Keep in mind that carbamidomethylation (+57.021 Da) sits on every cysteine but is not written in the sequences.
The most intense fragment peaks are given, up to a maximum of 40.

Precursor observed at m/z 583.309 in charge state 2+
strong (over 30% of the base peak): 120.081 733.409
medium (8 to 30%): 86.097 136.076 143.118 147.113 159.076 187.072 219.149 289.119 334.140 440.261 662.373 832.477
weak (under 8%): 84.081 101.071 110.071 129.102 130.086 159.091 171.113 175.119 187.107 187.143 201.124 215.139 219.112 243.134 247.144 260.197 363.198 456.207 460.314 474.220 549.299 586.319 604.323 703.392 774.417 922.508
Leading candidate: DAFVASDSLIK
Chance of being right: 99%
Modifications: none | Explained intensity: 76% | Cleavages seen: 7 of 10 | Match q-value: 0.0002 | Protein: Ribosomal protein (BJF96_g1783, A0A2J8DSQ3) | Position in protein: 108-118 | Precursor neutral mass: 1164.603 Da | Termini: one end was not made by the enzyme | Residues whose order the peaks leave open: D1-A2, S6-D7, S8-L9
Interpreted peaks:
| m/z | ion |
|---|---|
| 120.081 | imm. F |
| 733.409 | y7 |
| 334.140 | b3 |
| 86.097 | imm. L/I |
| 832.477 | y8 |
| 219.149 | int FV-CO |
| 187.072 | b2 |
| 159.076 | a2 |
| 662.373 | y6 |
| 147.113 | y1 |
| 143.118 | int VA-CO |
| 260.197 | y2 |
| 129.102 | y1-H2O |
| 201.124 | int SL |
| 460.314 | y4 |
| 247.144 | int FV |
| 84.081 | imm. K-NH3 |
| 219.112 | int AF |
| 171.113 | int VA |
| 130.086 | y1-NH3 |

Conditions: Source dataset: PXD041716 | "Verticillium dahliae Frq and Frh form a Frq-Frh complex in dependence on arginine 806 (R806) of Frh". Origin (species): Verticillium dahliae JR2. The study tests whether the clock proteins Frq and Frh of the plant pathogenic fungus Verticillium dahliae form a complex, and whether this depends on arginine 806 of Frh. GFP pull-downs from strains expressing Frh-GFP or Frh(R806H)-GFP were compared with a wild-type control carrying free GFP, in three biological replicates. Enzyme: trypsin. Instrument of acquisition: Q Exactive HF. Processing: isotope clusters collapsed and converted to charge 1; other peaks left as measured.